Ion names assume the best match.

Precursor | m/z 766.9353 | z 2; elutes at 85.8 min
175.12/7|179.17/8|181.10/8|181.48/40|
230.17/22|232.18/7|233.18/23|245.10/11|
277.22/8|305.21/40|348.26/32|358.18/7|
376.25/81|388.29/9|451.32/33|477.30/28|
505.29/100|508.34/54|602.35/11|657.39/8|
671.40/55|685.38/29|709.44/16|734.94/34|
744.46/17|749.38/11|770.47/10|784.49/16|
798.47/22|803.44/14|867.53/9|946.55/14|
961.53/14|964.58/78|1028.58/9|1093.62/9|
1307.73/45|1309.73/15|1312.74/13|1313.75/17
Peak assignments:
505.29 b2
376.25 b1
964.58 y6-CH4SO
671.40 y3
508.34 y2
305.21 tag ion
734.94 p-CH4SO^2
451.32 y1
348.26 a1
685.38 b4-CH4SO
477.30 a2
798.47 b5-CH4SO
784.49 y4
961.53 b6-CH4SO
245.10 int(PM[Oxidation])
602.35 b3
749.38 b4
1093.62 y7-CH4SO
1028.58 y6
867.53 y5-CH4SO
358.18 int(PM[Oxidation]I)
Best hit: [TMTpro]-AEPM[Oxidation]IYGK[TMTpro]
Match probability: 99%
Alternative assignments: -
Formula: C57[13C]14H115N11[15N]4O19S
Cleavages seen: 7 of 7
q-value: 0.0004
Source protein: G protein-regulated inducer of neurite outgrowth 1 (Gprin1, Q3UNH4)
Neutral mass: 1531.856 Da

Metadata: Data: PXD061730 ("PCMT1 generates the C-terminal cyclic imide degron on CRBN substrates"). Organisms in this study: Homo sapiens and Mus musculus. Experimental condition: run type: fraction series; material: hippocampus; tmt channels: wild type and Crbn knockout mice (4 each); fraction: 7. Proteins were cut into peptides with trypsin. The measurements used Orbitrap Eclipse as the mass spectrometer and HCD for fragmentation.